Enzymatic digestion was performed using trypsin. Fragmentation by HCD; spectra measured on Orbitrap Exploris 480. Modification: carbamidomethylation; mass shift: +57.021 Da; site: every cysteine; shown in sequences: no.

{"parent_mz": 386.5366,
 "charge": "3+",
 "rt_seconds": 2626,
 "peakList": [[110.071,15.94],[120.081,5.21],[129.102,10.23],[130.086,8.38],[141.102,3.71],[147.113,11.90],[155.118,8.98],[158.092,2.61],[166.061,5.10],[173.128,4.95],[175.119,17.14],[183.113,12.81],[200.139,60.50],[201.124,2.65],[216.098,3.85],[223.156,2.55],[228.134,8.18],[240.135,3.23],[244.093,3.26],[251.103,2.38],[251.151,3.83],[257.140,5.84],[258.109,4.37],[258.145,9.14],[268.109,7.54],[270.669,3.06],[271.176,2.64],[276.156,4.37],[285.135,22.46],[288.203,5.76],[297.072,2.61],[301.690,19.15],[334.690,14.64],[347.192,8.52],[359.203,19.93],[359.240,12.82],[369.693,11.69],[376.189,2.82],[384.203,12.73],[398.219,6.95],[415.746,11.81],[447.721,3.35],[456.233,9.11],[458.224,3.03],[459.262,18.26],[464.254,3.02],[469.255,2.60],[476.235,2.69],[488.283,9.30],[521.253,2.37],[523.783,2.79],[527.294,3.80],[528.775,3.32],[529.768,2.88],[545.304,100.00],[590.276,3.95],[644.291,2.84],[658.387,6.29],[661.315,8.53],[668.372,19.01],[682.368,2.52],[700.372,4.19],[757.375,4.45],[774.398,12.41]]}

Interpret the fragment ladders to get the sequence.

The 3+ precursor ion, m/z 386.5366, has neutral mass 1156.588 Da.

Here is the y series, read from the C-terminus and starting from water plus a proton (19.018):
y1 147.113: +128.095 = K
y2 276.156: +129.043 = E
y3 347.192: +71.036 = A
y4 476.235: +129.043 = E
y5 590.276: +114.041 = N
y6 661.315: +71.039 = A
y7 774.398: +113.083 = L/I
Delta mass, final y ion to intact peptide (MH+): 383.20 = residues not identified by this step

b series | from N-terminus | start H+ (1.007):
b ion 384.203: +383.196 = residues not identified by this step
b ion 682.368: +298.165 = residues not identified by this step

That gives [383.196]LANEAEK; these steps do not settle the rest. Read L as L or I.

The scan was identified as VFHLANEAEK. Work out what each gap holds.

Gap 383.196 -> VFH (383.196)
Calculated mass 1156.588 Da; observed 1156.588 Da.

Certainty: near certain
Interpreted peaks: 110.071 immonium H, 120.081 immonium F, 129.102 y1-H2O, 130.086 y1-NH3, 147.113 y1, 258.145 y2-H2O, 276.156 y2, 347.192 y3, 384.203 b3, 398.219 int FHL, 447.721 y8-NH3 2+, 456.233 y8 2+, 458.224 y4-H2O, 469.255 int FHLA, 476.235 y4, 521.253 y9-NH3 2+, 529.768 y9 2+, 590.276 y5, 644.291 y6-NH3, 661.315 y6, 682.368 b6, 757.375 y7-NH3, 774.398 y7